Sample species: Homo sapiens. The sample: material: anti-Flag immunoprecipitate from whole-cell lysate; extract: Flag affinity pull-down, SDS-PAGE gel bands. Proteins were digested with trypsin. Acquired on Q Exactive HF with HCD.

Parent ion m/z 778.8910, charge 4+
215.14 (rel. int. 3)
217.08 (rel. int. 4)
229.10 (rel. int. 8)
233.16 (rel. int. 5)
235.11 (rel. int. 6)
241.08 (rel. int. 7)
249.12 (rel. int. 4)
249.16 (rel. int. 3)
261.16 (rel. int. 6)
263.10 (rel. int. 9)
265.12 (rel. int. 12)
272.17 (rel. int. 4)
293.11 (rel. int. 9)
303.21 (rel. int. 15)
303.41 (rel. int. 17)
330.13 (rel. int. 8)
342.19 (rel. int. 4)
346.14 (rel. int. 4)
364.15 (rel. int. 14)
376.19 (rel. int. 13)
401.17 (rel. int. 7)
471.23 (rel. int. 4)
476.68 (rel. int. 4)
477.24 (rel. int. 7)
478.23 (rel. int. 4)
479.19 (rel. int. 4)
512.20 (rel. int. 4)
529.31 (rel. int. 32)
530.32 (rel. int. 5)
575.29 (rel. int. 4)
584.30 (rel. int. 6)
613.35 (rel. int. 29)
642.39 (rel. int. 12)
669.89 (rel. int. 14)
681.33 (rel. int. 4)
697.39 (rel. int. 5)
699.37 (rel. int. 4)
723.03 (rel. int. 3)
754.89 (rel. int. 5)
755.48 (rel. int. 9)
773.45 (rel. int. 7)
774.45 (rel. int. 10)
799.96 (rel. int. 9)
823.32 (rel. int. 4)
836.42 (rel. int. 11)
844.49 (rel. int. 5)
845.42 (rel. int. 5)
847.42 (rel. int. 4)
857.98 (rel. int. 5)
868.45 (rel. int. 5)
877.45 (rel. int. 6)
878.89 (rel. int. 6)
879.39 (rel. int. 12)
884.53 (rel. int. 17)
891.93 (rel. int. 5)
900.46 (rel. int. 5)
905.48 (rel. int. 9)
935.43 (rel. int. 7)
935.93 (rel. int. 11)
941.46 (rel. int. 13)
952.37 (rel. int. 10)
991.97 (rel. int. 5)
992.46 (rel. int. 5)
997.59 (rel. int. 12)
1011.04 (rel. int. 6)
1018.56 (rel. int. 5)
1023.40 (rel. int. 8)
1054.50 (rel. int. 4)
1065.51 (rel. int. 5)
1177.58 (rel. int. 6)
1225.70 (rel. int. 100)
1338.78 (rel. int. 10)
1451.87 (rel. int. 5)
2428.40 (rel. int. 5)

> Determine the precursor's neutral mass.
Take the m/z, subtract 1.00728, multiply what remains by 4, and you get 3111.535 Da.

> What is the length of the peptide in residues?
Peptide length = 26 residues.

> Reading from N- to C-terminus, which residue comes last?
Residue: arginine (R).

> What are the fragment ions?
y10: 1225.70
y4: 529.31
y10 2+: 613.35
y7: 884.53
y2: 303.21
y11 2+: 669.89
FTD internal: 364.15
DFL internal: 376.19
y8: 997.59
y5: 642.39
a2: 265.12
y11: 1338.78
b7: 952.37
y13 2+: 799.96
b2: 293.11
y6: 755.48
DF internal: 263.10
b8: 1023.40
EEA internal: 330.13
PM internal: 229.10
EEAA internal: 401.17
TDFL internal: 477.24
DF-CO internal: 235.11
FL internal: 261.16
FL-CO internal: 233.16
y18 3+: 697.39
y12: 1451.87
b6: 823.32
LPM internal: 342.19
b3: 479.19
TD internal: 217.08
FT internal: 249.12

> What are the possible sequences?
YEWSQEEAAGFTDFLLPMLELIPEKR
Posterior probability: 99%
Runners-up: none

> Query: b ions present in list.
b2, b3, b6, b7 and b8.

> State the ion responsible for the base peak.
The identity of the m/z 1225.70 peak is y10: the last 10 residues (PMLELIPEKR), charge 1+.

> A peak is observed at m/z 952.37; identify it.
m/z 952.37, ion b7, the first 7 residues (YEWSQEE), charge 1+.